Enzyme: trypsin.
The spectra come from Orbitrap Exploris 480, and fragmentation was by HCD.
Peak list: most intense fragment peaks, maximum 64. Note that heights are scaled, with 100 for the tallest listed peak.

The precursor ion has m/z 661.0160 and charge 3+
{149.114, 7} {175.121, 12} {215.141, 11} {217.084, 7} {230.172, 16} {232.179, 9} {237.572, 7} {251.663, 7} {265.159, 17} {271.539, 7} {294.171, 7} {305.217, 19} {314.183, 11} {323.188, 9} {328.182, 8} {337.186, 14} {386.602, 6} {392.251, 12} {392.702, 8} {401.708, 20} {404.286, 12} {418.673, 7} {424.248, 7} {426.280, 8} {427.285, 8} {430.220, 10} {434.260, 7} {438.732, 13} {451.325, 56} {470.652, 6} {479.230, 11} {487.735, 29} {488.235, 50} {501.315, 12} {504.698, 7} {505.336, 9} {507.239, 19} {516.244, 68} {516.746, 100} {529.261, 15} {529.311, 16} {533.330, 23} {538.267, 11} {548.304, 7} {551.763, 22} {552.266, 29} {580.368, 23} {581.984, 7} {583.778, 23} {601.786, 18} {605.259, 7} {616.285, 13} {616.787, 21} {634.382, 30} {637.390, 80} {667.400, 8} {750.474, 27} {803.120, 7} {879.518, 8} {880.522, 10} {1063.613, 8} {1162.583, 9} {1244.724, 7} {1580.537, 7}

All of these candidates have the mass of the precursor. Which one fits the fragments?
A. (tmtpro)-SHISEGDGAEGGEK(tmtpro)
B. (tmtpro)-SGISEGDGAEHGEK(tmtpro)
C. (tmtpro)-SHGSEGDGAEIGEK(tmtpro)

It is C, (tmtpro)-SHGSEGDGAEIGEK(tmtpro). Matched b and y fragment ions: 6 for A, 4 for B and 15 for C.

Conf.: 0.99
Marked peaks:
- int(SE), 217.084
- b2^2, 265.159
- whole tag, 305.217
- b4-H2O^2, 328.182
- b4^2, 337.186
- b1, 392.251
- b5-H2O^2, 392.702
- b5^2, 401.708
- b6^2, 430.220
- y1, 451.325
- b7^2, 487.735
- a2, 501.315
- b8-H2O^2, 507.239
- b8^2, 516.244
- b2, 529.311
- b9^2, 551.763
- b9^2 M+1, 552.266
- y2, 580.368
- b10^2, 616.285
- y3, 637.390
- y4, 750.474
- y5, 879.518